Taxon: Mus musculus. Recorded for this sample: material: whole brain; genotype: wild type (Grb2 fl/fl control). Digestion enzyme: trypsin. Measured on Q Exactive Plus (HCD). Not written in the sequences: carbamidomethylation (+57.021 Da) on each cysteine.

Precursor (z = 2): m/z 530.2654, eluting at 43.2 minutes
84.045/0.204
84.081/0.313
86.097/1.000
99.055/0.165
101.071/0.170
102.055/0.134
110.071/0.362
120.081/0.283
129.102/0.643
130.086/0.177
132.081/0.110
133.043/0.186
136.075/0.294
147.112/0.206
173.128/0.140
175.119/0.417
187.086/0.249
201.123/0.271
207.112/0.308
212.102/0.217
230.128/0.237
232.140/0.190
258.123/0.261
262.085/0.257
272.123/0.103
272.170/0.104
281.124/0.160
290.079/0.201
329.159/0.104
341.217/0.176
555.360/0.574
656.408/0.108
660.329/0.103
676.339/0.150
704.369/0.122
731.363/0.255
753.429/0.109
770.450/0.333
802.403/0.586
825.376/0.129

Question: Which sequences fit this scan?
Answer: CENTPLIGR (confidence 0.99)

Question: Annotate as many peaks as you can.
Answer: E-H2O immonium (84.045), L/I immonium (86.097), E immonium (102.055), a1 (133.043), y1 (175.119), y2 (232.140), a2 (262.085), b2 (290.079), y5 (555.360), y6 (656.408), y7-NH3 (753.429), y7 (770.450)

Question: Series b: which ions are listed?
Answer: b2.

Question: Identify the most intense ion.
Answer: m/z: 86.097 | Ion: L/I immonium | Description: the immonium ion of leucine or isoleucine